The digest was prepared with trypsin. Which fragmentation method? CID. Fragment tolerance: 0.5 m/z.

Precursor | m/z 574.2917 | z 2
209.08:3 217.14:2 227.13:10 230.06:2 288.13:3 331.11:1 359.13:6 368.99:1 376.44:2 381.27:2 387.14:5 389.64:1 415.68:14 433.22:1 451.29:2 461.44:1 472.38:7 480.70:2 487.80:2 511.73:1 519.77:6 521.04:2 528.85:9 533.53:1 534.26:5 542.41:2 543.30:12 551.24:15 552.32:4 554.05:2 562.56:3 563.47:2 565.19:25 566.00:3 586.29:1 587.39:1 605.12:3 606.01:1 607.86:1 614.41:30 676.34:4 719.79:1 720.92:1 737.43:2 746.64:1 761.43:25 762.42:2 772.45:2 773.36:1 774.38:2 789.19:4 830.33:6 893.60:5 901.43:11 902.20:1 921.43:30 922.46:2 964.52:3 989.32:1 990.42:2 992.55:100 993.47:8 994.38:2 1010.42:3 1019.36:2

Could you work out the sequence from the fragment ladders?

Precursor (2+) at m/z 574.2917: neutral mass 1146.569 Da.

Here is the y series, read from the C-terminus and starting from water plus a proton (19.018):
y2 227.13: +208.11 = a gap that could be A + H
y3 387.14: +160.01 = C(+57.02)
y4 534.26: +147.12 = F
y5 605.12: +70.86 = A
y6 676.34: +71.22 = A
The gap from the last y ion to the whole peptide (MH+) is 471.24, which corresponds to a gap that could be E + L/I, or N + Q, after taking off the terminal +229.16

b ladder (N-terminus first), start = proton (1.007):
b1 359.13: +358.12 = E with the terminal +229.16
b2 472.38: +113.25 = L/I
b3 543.30: +70.92 = A
b4 614.41: +71.11 = A
b5 761.43: +147.02 = F
b6 921.43: +160.00 = C(+57.02)
b7 992.55: +71.12 = A
From the last b ion up to MH+ less water: 137.02 = H

Assigned peptide (+229.16)-EIAAFC(+57.02)AH, theoretical mass 1146.569 Da. The steps do not tell L from I, so the letters chosen there are not shown by the ladders.

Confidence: very strong, 99%
Annotated peaks:
* 992.55 = b7
* 614.41 = b4
* 921.43 = b6
* 761.43 = b5
* 565.19 = precursor-H2O++
* 543.30 = b3
* 227.13 = y2
* 993.47 = b7 13C
* 472.38 = b2
* 359.13 = b1
* 387.14 = y3
* 534.26 = y4
* 676.34 = y6
* 964.52 = a7
* 605.12 = y5
* 209.08 = y2-H2O
* 762.42 = b5 13C
* 922.46 = b6 13C
* 606.01 = y5 13C